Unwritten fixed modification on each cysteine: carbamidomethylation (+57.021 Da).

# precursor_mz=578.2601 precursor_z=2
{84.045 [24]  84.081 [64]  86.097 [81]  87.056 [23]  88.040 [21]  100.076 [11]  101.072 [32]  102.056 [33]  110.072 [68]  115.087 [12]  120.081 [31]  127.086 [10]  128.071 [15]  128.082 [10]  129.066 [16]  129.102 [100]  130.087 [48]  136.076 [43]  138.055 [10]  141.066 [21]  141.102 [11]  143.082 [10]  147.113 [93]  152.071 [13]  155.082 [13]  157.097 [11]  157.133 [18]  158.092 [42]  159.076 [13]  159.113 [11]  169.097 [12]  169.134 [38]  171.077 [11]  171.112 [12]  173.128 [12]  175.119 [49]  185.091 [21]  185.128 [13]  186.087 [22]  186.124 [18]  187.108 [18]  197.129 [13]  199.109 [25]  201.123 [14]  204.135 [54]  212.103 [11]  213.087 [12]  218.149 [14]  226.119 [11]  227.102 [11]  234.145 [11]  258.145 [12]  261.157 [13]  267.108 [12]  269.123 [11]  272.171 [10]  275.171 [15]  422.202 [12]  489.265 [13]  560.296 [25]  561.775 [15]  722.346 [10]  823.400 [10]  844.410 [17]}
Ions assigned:
| m/z | ion |
|---|---|
| 147.113 | y1 |
| 204.135 | y2 |
| 422.202 | y3 |
| 722.346 | y6 |
| 823.400 | y7 |
| 186.087 | b2 |
| 129.102 | y1-H2O |
| 130.087 | y1-NH3 |
| 186.124 | y2-H2O |
| 187.108 | y2-NH3 |
| 269.123 | b3-CH4SO |
| 87.056 | a1 |
| 158.092 | a2 |
| 84.081 | immonium K-NH3 |
Top candidate: NAM(ox)TSNVW(diox)GK, 0.90
Monoisotopic mass: 1154.5026 Da
Precursor mass error: +2.6 ppm
Protein match: Galectin (lec-5, G5EFI4)
Location: 236-245
Organism: Caenorhabditis elegans
Precursor neutral mass: 1154.506 Da

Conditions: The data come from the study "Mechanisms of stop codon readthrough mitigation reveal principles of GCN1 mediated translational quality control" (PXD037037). Species in the dataset: Caenorhabditis elegans and Homo sapiens. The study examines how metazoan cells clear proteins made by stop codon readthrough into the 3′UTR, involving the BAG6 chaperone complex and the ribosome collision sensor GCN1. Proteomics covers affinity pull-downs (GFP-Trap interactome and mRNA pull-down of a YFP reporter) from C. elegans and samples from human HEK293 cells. The digesting enzyme was trypsin. Spectra from Q Exactive HF, fragmentation method HCD.